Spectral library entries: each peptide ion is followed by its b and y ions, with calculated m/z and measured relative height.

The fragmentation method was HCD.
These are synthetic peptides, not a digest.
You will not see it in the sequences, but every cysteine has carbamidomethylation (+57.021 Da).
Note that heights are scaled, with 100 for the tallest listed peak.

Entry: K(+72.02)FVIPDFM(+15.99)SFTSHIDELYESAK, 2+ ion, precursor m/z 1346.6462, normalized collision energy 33
147.1128	7	y1
218.1499	4	y2
305.1819	10	y3
348.1918	76	b2
434.2245	5	y4
447.2602	100	b3
560.3442	3	b4
597.2878	7	y5
710.3719	3	y6
839.4146	3	y7
954.4415	8	y8
1066.9777	4	y18^2
1067.5255	5	y9
1204.5845	7	y10
1291.6165	6	y11
1392.6642	5	y12
1626.7646	4	y14

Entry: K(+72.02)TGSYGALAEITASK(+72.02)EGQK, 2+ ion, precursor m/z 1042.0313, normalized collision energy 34
147.1128	19	y1
302.1711	50	b2
332.1928	32	y3
359.1925	36	b3
446.2245	19	b4
461.2354	34	y4
461.2375	34	b9^2
661.3515	37	y5
748.3835	64	y6
819.4207	52	y7
819.4227	52	y15^2
850.4305	7	b8
920.4683	100	y8
921.4677	33	b9
1033.5524	57	y9
1162.5950	71	y10
1163.5942	29	b11
1233.6321	100	y11
1346.7162	63	y12
1417.7533	20	y13
1474.7748	63	y14
1637.8381	29	y15
1781.8916	15	y17

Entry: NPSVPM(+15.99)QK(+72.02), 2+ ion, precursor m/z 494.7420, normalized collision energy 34
212.1030	9	b2
494.2279	46	y3
495.2562	100	b5
770.3502	10	b7

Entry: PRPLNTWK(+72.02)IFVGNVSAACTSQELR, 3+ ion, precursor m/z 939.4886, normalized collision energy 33
175.1190	34	y1
254.1611	28	b2
288.2030	29	y2
533.2957	100	b8^2
578.3409	11	b5
589.8376	65	b9^2
632.3362	18	y5
663.3719	23	b10^2
733.3839	37	y6
798.4383	7	b13^2
847.9725	11	b14^2
865.4679	19	b7
1065.5840	51	b8
1178.6681	55	b9
1325.7365	33	b10
1392.6536	24	y13
1424.8049	16	b11
1481.8263	10	b12

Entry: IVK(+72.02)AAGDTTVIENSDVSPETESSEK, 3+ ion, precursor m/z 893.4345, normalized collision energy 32
147.1128	12	y1
213.1598	13	b2
276.1554	5	y2
363.1874	8	y3
364.2029	4	b7^2
413.2758	41	b3
450.2195	26	y4
453.7062	23	y8^2
465.2505	1	b9^2
484.3130	21	b4
497.2222	9	y9^2
514.7848	4	b10^2
555.3501	11	b5
571.3268	7	b11^2
579.2620	11	y5
612.3715	4	b6
680.3098	18	y6
727.3985	7	b7
809.3523	6	y7
828.4462	14	b8
843.4332	1	b16^2
875.4049	8	y16^2
906.4051	84	y8
929.4938	15	b9
993.4371	100	y9
1028.5623	17	b10
1092.5055	29	y10
1141.6464	7	b11
1158.5581	1	b22^2
1207.5325	19	y11
1294.5645	14	y12
1408.6074	13	y13
1537.6500	3	y14
1650.7341	2	y15

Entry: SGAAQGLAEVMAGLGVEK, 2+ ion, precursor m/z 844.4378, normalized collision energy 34
145.0608	25	b2
147.1128	11	y1
216.0979	100	b3
276.1554	17	y2
287.1350	39	b4
375.2238	11	y3
415.1936	7	b5
432.2453	49	y4
452.2520	2	y9^2
472.2150	8	b6
545.3293	18	y5
585.2991	6	b7
602.3508	53	y6
656.3362	4	b8
673.3879	41	y7
701.3740	2	y14^2
785.3788	3	b9
804.4284	45	y8
884.4472	1	b10
903.4968	33	y9
1032.5394	36	y10
1103.5765	61	y11
1216.6606	15	y12
1273.6820	43	y13
1401.7406	6	y14
1472.7777	2	y15